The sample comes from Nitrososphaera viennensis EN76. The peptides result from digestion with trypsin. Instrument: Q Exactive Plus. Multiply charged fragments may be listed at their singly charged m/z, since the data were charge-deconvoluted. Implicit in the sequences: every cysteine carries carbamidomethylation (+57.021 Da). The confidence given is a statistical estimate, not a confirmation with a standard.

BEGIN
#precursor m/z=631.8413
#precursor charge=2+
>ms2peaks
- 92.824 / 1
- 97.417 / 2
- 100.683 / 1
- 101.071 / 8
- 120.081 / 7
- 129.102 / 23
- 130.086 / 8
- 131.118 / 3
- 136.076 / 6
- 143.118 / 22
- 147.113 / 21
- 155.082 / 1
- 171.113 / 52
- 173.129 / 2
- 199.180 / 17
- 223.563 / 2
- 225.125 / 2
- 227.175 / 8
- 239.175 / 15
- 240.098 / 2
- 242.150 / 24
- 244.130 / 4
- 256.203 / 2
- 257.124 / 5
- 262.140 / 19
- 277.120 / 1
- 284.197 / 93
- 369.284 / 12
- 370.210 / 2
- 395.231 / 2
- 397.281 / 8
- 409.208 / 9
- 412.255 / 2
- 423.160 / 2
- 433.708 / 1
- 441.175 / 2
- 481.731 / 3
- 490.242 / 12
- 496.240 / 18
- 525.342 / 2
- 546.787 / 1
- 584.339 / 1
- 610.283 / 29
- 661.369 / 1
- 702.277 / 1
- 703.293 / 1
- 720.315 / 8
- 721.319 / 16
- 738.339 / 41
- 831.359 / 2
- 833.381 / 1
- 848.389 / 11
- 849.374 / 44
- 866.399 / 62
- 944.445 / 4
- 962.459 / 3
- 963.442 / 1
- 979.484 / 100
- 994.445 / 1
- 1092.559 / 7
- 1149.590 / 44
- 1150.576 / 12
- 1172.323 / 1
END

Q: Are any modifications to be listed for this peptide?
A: No, none to report.

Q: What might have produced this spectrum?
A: IGILQQNSFDK
Reliability: secure, 99%

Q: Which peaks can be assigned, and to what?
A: 101.071: imm. Q, 120.081: imm. F, 129.102: y(1)-H2O, 130.086: y(1)-NH3, 143.118: a(2), 147.113: y(1), 171.113: b(2), 199.180: int. IL-CO, 227.175: int. IL, 242.150: int. LQ, 244.130: y(2)-H2O, 256.203: a(3), 257.124: int. QQ, 262.140: y(2), 284.197: b(3), 369.284: a(4), 370.210: int. LQQ, 397.281: b(4), 409.208: y(3), 412.255: int. GILQ, 433.708: y(7)++, 481.731: y(8)-NH3++, 490.242: y(8)++, 496.240: y(4), 525.342: b(5), 546.787: y(9)++, 610.283: y(5), 721.319: y(6)-NH3, 738.339: y(6), 848.389: y(7)-H2O, 849.374: y(7)-NH3, 866.399: y(7), 962.459: y(8)-NH3, 979.484: y(8), 1092.559: y(9), 1149.590: y(10)

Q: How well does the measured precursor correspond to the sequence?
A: theoretical_mz=631.8406; error=+1.1 ppm.